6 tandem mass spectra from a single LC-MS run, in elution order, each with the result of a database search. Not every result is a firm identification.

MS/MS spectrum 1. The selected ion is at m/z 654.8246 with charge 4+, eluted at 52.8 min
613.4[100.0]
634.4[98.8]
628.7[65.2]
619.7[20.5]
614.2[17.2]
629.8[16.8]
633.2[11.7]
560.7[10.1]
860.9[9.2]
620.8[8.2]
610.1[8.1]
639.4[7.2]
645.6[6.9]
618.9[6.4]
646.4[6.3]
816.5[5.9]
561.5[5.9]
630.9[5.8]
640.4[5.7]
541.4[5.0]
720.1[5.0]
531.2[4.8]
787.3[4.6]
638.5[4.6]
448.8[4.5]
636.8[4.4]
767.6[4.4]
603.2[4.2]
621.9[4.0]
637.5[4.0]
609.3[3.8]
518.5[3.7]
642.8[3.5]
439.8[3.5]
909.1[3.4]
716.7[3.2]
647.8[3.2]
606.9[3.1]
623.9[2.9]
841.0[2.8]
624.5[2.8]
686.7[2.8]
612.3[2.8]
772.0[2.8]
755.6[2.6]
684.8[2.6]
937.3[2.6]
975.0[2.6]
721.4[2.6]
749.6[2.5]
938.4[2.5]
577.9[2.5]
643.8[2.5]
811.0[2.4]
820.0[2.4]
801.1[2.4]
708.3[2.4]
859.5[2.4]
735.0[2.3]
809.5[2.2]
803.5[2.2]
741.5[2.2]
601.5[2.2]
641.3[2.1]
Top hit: [Carbamidomethyl]-ISGHLDQEPSLHYADLDHSVLGR
Estimated confidence: very low
Competing matches: ISGH[Carbamidomethyl]LDQEPSLHYADLDHSVLGR (very low); ISGHLDQEPSLH[Carbamidomethyl]YADLDHSVLGR (very low)
Interpreted peaks, assuming the first:
y(5): 531.2
y(15) 3+: 560.7
b(8): 937.3
b(15) 2+: 860.9

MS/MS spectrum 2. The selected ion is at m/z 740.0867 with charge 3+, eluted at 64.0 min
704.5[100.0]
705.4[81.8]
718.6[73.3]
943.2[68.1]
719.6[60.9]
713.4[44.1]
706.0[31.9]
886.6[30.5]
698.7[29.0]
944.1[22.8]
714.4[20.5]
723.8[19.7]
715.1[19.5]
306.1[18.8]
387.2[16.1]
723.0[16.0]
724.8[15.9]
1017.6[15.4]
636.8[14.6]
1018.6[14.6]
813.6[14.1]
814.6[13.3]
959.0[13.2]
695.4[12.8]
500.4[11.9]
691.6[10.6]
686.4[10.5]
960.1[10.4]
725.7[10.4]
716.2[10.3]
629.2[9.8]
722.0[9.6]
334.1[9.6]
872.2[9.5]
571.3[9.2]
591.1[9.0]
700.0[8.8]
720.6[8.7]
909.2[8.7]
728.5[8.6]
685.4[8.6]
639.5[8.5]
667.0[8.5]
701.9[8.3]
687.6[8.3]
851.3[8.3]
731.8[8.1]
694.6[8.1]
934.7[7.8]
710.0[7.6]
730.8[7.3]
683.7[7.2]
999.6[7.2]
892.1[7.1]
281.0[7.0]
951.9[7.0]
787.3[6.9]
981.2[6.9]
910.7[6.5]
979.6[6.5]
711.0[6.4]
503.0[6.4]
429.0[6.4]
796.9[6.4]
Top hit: [Carbamidomethyl]-YLLAEKENLSATLQQLAKK
Estimated confidence: low
Interpreted peaks:
y(15) 2+: 851.3
y(16) 2+: 886.6
y(17) 2+: 943.2
y(18) 2+: 999.6
y(18) 3+: 667.0
b(2): 334.1
a(2): 306.1
y(17) 3+ or b(5)-H2O: 629.2

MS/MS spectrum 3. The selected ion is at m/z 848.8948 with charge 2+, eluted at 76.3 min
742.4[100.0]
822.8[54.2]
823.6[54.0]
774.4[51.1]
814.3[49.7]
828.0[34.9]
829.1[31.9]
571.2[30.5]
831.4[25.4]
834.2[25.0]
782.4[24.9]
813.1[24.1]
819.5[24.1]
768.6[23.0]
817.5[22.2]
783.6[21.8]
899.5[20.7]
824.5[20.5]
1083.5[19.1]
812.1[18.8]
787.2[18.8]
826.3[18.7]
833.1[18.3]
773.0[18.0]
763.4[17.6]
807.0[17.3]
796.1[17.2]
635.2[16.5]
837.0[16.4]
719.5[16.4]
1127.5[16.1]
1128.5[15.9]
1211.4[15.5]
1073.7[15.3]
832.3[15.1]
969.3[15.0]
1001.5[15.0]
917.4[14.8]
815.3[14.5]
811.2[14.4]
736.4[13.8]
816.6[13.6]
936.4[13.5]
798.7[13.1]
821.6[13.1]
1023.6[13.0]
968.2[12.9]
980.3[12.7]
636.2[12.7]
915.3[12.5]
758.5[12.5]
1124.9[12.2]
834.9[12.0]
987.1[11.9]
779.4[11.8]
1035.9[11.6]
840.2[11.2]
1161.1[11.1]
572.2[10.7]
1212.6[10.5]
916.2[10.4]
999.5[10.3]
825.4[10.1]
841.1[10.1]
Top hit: [Carbamidomethyl]-DSLLQDGEFTMDLR
Estimated confidence: very low
Interpreted peaks:
y(5): 635.2
y(6): 782.4
y(9): 1083.5
y(10): 1211.4
y(12) 2+: 719.5
b(8): 915.3
y(10) isotope: 1212.6

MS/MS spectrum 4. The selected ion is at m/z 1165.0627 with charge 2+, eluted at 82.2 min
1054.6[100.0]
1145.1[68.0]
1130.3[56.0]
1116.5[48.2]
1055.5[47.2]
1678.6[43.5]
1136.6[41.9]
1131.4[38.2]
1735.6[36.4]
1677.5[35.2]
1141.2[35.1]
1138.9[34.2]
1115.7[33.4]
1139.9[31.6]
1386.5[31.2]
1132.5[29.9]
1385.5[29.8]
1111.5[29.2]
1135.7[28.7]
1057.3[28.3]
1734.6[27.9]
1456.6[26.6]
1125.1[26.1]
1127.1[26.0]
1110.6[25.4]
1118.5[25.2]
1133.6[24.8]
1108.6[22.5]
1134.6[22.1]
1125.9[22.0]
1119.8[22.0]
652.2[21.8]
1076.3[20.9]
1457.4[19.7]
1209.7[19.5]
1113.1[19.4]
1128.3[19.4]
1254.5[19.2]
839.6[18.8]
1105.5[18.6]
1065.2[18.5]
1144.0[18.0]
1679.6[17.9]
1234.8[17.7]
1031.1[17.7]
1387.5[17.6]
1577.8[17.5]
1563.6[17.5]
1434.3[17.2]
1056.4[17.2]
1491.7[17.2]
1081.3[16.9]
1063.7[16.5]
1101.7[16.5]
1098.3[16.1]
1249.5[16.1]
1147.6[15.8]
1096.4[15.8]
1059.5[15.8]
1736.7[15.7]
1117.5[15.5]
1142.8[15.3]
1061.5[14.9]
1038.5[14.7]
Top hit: no confident match

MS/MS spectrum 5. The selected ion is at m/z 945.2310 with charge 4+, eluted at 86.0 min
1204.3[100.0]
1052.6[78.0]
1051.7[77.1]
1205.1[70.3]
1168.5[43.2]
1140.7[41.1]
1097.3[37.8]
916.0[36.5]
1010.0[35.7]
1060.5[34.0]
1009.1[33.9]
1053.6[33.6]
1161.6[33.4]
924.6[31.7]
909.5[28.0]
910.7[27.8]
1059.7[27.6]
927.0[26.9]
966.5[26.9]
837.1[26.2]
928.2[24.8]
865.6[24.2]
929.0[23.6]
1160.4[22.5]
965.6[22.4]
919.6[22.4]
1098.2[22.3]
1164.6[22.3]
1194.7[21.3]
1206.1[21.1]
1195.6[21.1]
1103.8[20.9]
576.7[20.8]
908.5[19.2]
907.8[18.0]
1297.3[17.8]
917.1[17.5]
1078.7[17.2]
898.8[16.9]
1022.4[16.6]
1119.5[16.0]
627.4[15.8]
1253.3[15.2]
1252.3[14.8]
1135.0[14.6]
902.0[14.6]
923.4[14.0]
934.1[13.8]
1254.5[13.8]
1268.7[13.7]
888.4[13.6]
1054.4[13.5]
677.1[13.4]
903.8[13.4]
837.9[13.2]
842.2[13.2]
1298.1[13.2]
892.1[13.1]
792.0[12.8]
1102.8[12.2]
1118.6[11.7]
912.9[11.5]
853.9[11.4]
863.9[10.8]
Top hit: SSIAELNNNIQSVSDTSSVTFQYLTLLKDM[Oxidation]WKK isolated at M+1
Estimated confidence: low
Competing matches: SSIAELNN[Deamidated]NIQSVSDTSSVTFQYLTLLKDM[Oxidation]WKK (very low); SSIAELN[Deamidated]NNIQSVSDTSSVTFQYLTLLKDM[Oxidation]WKK (very low); SSIAELNNN[Deamidated]IQSVSDTSSVTFQYLTLLKDM[Oxidation]WKK (very low)
Interpreted peaks, assuming the first:
y(16) 2+: 1009.1
y(17) 2+: 1052.6
y(20) 2+: 1204.3
y(22) 2+: 1297.3
y(28) 3+: 1097.3
b(18) 2+: 924.6
y(8)-H2O or y(27) 3+: 1059.7

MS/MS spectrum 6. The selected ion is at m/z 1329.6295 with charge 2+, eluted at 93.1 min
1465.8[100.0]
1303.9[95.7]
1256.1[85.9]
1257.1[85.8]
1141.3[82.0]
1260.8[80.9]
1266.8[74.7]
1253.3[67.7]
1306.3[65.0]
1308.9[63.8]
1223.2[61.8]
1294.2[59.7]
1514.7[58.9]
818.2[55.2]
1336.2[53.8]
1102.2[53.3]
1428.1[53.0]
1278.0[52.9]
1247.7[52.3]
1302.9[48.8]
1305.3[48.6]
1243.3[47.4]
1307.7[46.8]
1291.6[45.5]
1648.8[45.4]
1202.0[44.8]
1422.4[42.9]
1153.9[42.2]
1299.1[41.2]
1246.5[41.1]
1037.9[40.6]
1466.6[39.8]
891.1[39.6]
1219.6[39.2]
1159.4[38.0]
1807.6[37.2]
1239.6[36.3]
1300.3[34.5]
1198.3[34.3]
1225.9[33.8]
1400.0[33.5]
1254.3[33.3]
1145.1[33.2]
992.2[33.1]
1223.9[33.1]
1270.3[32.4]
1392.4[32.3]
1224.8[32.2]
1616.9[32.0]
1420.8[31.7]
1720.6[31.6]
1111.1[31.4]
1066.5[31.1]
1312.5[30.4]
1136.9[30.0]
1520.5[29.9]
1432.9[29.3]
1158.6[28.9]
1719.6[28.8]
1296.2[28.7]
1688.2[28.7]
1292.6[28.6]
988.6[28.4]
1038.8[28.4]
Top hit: [Carbamidomethyl]-GVEIEGPLSAQTNWDIAHMISGFE
Estimated confidence: low
Competing matches: GVE[Carbamidomethyl]IEGPLSAQTNWDIAHMISGFE (very low)
Interpreted peaks, assuming the first:
y(13): 1520.5
y(14): 1648.8
y(15): 1719.6
y(20) 2+: 1102.2
y(21) 2+: 1158.6
y(22) 2+: 1223.2
b(12): 1239.6
b(18) 2+: 988.6
y(15) isotope: 1720.6

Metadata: Enzyme: trypsin. The peptide ions were fragmented by CID. Fragments were measured at unit resolution, so match them within 0.5 m/z.